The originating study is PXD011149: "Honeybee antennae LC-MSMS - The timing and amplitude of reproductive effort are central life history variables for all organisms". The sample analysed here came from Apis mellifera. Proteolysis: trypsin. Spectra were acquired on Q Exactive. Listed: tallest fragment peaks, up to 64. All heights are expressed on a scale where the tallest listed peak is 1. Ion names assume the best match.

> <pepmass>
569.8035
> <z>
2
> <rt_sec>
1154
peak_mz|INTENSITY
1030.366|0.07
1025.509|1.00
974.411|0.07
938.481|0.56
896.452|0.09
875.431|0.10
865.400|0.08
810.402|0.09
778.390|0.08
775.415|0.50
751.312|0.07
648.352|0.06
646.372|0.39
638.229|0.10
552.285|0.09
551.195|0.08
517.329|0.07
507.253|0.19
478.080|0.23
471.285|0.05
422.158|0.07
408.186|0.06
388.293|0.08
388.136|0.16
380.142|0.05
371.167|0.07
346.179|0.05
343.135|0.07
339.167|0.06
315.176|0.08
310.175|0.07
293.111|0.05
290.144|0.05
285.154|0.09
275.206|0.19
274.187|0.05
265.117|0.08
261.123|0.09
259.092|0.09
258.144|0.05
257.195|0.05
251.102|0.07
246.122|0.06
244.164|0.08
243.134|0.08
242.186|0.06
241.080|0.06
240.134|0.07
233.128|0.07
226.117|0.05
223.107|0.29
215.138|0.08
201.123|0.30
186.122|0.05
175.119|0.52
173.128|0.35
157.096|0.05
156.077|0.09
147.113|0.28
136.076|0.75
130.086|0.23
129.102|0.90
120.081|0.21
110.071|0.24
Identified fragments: y1 +K at 147.113, y2 +K at 275.206, y3 +L at 388.293, y4 +E at 517.329, y5 +E at 646.372, y6 +E at 775.415, y7 +Y at 938.481, y8 +S at 1025.509, b2 +IS at 201.123, b6 at 751.312, y1-H2O at 129.102, y1-NH3 at 130.086, y2-H2O at 257.195, y5-NH3++ at 315.176, b3-H2O at 346.179, a2 at 173.128, internal-EL-CO at 215.138, internal-SY-CO at 223.107, internal-EE-H2O at 241.080, internal-LK at 242.186, internal-EL at 243.134, internal-SY at 251.102, internal-EE at 259.092, internal-YE-CO at 265.117, internal-YE at 293.111, internal-SYE at 380.142, internal-EEE at 388.136, internal-YEEE at 551.195, Imm-Y at 136.076
What it could be:
#1 ISYEEELKK, 0.99
Molecular formula: C51H83N11O18
Monoisotopic mass: 1137.5918 Da
Precursor mass error: +0.6 ppm
Protein's organism: Apis mellifera